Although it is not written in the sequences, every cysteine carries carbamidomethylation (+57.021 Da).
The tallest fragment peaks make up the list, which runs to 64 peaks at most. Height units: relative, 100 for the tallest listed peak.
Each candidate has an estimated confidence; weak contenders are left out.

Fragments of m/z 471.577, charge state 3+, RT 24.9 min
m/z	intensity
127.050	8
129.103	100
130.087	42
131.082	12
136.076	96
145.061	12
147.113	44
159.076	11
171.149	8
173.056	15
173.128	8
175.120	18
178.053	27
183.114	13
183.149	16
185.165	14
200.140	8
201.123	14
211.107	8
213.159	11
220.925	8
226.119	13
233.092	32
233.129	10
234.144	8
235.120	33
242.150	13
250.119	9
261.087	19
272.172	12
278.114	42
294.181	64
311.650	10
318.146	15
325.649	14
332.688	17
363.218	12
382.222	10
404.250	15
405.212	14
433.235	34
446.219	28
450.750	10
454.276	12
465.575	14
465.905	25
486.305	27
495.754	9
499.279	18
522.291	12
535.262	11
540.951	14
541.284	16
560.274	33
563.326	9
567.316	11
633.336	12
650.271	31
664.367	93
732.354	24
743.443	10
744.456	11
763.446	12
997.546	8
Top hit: DGDKPHIQVEFK
Match probability: 0.99
Elemental formula: C63H97N17O20
Theoretical neutral mass: 1411.7096 Da
Explained intensity: 38%
Cleavages seen: 10 of 11
Taxon: Dictyostelium discoideum
Identified fragments:
mz,ion
147.113,y1
294.181,y2
522.291,y4
382.222,y6^2
450.750,y7^2
997.546,y8
499.279,y8^2
563.326,y9^2
433.235,y11^3
173.056,b2
325.649,b6^2
446.219,b8^2
495.754,b9^2
560.274,b10^2
129.103,y1-H2O
130.087,y1-NH3
405.212,y3-H2O
145.061,a2
465.575,precursor-H2O^3
465.905,precursor-NH3^3

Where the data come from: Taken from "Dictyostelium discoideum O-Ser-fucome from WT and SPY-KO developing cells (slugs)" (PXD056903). Organism(s): Dictyostelium discoideum. O-fucosylated proteins of Dictyostelium discoideum slugs were captured by immunoprecipitation with anti-O-Ser-fucose antibodies. Wild-type AX3 was compared with a spy knockout lacking the O-fucosyltransferase, using three biological replicates with three technical replicates each. Experimental condition: strain: AX3; genotype: wild type; treatment: immunoprecipitation with anti-O-Ser-fucose antibody; extract: anti-FOS immunoprecipitate. Digestion of the proteins employed trypsin. Fragmentation was carried out by HCD, with Q Exactive Plus as the instrument.